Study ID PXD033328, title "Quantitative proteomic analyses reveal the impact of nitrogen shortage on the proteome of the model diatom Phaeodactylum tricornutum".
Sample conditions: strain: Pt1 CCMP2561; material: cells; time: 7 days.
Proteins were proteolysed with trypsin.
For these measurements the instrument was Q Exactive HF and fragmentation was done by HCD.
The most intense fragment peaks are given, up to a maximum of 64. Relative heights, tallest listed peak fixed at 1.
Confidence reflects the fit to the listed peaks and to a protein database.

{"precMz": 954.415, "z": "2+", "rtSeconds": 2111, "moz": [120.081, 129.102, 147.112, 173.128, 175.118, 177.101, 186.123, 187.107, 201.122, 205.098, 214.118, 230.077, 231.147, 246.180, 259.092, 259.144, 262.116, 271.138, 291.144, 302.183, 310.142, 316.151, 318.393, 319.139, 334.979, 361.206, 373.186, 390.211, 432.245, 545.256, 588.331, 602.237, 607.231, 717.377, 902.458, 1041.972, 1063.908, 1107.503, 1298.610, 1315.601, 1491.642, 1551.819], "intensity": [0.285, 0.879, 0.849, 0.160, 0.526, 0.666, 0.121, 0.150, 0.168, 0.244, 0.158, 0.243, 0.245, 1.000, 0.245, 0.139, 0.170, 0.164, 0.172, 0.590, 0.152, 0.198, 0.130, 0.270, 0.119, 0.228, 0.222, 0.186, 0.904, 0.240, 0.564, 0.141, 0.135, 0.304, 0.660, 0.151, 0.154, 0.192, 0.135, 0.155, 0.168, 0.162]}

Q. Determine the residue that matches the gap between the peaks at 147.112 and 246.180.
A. They sit 99.068 apart, and that matches valine (V) (residue mass 99.068).

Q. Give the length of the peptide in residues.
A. 19 residues in total.

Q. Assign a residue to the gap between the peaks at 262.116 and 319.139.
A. For a gap of 57.023, the match is glycine (G), with residue mass 57.021.

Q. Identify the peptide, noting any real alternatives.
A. GFGGVDNDDEGQEGVADVK (prob. 99%)

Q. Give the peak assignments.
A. 120.081: Imm-F | 129.102: y1-18 | 147.112: y1 | 177.101: a2 | 205.098: b2 | 214.118: GGV internal | 230.077: DN internal | 246.180: y2 | 262.116: b3 | 291.144: a4 | 319.139: b4 | 361.206: y3 | 432.245: y4 | 588.331: y6 | 717.377: y7 | 902.458: y9

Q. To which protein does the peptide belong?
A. ABC transporter domain-containing protein (PHATRDRAFT_44756, B7FVI8), residues 327 to 345.

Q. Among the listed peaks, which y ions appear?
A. y1, y2, y3, y4, y6, y7 and y9.

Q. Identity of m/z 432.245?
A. The ion at m/z 432.245 is y4, corresponding to the last 4 residues (ADVK), charge 1+.